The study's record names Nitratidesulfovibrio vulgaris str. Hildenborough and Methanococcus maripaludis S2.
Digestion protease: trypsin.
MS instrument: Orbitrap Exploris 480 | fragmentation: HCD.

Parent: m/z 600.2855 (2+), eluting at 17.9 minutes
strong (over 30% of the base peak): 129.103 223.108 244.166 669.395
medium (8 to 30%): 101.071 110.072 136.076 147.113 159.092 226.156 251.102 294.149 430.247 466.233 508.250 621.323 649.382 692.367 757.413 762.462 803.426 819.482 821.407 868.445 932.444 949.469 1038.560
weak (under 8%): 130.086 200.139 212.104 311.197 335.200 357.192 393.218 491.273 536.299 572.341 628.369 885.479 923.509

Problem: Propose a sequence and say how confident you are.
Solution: SYQEALDVM[+15.9949]K
Confidence in the match: firm
Alternatives: none in contention

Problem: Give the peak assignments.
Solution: 147.113 (y1), 294.149 (y2), 393.218 (y3), 508.250 (y4), 621.323 (y5), 692.367 (y6), 821.407 (y7), 949.469 (y8), 251.102 (b2), 129.103 (y1-H2O), 130.086 (y1-NH3), 628.369 (y6-CH4SO), 757.413 (y7-CH4SO), 932.444 (y8-NH3), 466.233 (y8-H2O 2+), 223.108 (a2), 101.071 (imm(Q)), 136.076 (imm(Y))

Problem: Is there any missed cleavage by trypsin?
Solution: No missed sites.